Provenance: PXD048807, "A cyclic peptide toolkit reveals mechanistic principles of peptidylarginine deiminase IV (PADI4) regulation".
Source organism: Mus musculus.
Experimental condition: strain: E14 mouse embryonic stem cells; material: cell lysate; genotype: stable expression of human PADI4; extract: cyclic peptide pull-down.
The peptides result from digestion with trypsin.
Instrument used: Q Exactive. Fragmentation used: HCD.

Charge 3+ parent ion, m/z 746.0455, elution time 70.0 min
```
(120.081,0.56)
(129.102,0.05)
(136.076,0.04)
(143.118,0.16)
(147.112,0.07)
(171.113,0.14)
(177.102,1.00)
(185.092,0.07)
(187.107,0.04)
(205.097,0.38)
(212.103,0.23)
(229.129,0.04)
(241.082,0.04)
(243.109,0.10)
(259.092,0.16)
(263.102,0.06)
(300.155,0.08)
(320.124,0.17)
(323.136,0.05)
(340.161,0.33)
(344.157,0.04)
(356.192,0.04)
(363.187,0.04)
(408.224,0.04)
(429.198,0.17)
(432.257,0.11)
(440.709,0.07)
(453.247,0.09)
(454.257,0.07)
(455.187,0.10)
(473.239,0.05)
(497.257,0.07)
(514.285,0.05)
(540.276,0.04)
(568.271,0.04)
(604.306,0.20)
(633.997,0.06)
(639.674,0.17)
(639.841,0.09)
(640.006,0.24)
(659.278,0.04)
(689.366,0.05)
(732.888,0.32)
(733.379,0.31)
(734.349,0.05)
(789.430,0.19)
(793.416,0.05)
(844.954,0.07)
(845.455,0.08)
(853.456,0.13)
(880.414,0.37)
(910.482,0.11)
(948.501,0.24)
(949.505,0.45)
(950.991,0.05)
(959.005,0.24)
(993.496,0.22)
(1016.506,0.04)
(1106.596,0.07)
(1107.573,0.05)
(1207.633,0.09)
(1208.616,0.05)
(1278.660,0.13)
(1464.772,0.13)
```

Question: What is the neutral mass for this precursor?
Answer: By the relation M = (m/z − 1.00728) × 3, M is 2235.115 Da.

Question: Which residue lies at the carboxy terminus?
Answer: It is lysine (K).

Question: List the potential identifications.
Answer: GFDPNQISVATLLFEGDREK 0.99

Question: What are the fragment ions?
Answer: 120.081 imm F | 129.102 y1-18 | 147.112 y1 | 177.102 a2 | 187.107 int SV | 205.097 b2 | 212.103 int PN | 243.109 int NQ | 263.102 int FD | 320.124 b3 | 340.161 int PNQ | 356.192 int NQI | 432.257 y3 | 440.709 y7^2 | 453.247 int PNQI | 455.187 int DPNQ | 497.257 y8^2 | 540.276 int PNQIS | 604.306 y5 | 639.674 y17^3 | 639.841 y11^2 | 640.006 y17^3 M+1 | 659.278 b6 | 689.366 y12^2 | 732.888 y13^2 | 789.430 y14^2 | 844.954 y15-17^2 | 845.455 y15-17^2 M+1 | 853.456 y15^2 | 880.414 y7 | 910.482 y16^2 | 959.005 y17^2 | 993.496 y8 | 1016.506 y18^2 | 1106.596 y9 | 1207.633 y10 | 1278.660 y11 | 1464.772 y13
Looks chimeric with: GLEEIPIFDISEK, 2+, precursor 745.39. Ions: 171.113 b2 | 300.155 b3 | 363.187 y3 | 429.198 b4 | 948.501 y8